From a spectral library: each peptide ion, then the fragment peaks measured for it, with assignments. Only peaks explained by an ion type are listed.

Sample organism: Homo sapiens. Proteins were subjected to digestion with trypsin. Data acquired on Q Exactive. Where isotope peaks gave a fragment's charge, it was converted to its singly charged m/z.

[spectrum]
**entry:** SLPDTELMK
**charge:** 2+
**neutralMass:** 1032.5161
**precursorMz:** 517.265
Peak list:
(147.11,0.050) "y1"
(173.13,0.356) "a2"
(185.09,0.012) "internal PD-CO"
(201.12,0.053) "b2"
(213.09,0.043) "internal PD"
(278.15,0.014) "y2"
(314.13,0.017) "internal PDT"
(346.12,0.016) "internal DTE"
(391.24,0.022) "y3"
(443.18,0.078) "internal PDTE"
(556.26,0.067) "internal PDTEL"
(621.33,0.095) "y5"
(736.35,0.173) "y6"
(833.40,1.000) "y7"
Estimated probability: 0.98

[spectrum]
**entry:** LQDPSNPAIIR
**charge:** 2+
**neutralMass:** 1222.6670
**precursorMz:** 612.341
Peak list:
(157.10,0.018) "internal PS-CO"
(175.12,0.049) "y1"
(185.09,0.028) "internal PS"
(225.12,0.047) "b2-NH3"
(242.15,0.196) "b2"
(244.09,0.046) "internal QD"
(288.20,0.028) "y2"
(340.15,0.023) "b3-NH3"
(357.18,0.127) "b3"
(434.26,0.040) "y8^2"
(569.38,0.141) "y5"
(770.45,0.081) "y7"
(867.50,1.000) "y8"
(982.53,0.552) "y9"
(1092.58,0.063) "y10-H2O"
(1093.56,0.033) "y10-NH3"
Estimated probability: 0.99